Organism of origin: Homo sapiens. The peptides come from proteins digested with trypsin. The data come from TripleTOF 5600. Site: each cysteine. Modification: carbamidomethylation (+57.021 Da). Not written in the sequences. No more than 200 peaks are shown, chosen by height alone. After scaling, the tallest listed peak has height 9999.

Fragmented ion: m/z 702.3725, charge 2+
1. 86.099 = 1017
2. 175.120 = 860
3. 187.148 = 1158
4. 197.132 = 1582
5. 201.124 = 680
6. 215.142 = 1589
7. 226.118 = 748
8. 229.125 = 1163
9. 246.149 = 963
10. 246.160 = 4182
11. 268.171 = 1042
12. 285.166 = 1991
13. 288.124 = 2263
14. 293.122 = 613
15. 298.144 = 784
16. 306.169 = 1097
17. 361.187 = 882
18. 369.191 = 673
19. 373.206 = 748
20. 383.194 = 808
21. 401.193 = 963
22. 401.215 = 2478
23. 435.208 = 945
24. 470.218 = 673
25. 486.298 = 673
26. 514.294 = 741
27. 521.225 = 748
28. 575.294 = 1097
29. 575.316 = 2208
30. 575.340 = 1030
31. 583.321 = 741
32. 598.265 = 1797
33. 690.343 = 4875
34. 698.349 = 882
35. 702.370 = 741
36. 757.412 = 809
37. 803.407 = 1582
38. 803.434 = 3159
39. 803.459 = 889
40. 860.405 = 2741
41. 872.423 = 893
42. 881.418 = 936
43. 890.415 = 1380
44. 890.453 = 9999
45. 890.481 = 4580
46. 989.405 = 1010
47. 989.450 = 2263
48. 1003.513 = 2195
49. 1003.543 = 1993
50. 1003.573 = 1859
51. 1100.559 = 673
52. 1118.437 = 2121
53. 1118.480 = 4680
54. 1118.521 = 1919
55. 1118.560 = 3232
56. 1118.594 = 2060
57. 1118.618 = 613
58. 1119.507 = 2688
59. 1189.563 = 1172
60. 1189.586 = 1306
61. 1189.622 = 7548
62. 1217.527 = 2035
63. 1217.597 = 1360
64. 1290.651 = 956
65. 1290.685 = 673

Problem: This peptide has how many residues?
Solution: 13 residues in total.

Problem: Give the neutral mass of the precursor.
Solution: 1402.730 Da, calculated as (m/z − 1.00728) × 2.

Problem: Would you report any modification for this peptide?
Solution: No, none to report.

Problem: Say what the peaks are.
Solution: y8 890.453 | y11 1189.622 | y6 690.343 | y2 246.160 | y10 1118.560 | y7 803.434 | y5 575.316 | y9 1003.543 | b2 215.142 | b2-H2O 197.132 | y2-NH3 229.125 | a2 187.148 | b3-H2O 268.171 | imm. L/I 86.099 | y12 1290.651 | y3 361.187 | y1 175.120 | b4-H2O 383.194 | b5 514.294 | b6-H2O 583.321 | prec^2+ 702.370 | internal-LS 201.124 | a5 486.298 | y10-H2O 1100.559

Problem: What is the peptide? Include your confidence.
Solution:
* LTADLSLDTLDAR (0.99)

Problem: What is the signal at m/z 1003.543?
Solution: The identity of the m/z 1003.543 peak is y9: the last 9 residues (LSLDTLDAR), charge 1+.

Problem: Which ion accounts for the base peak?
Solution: m/z 890.453 corresponds to y8, i.e. the last 8 residues (SLDTLDAR), charge 1+.

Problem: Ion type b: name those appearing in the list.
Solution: b2 and b5.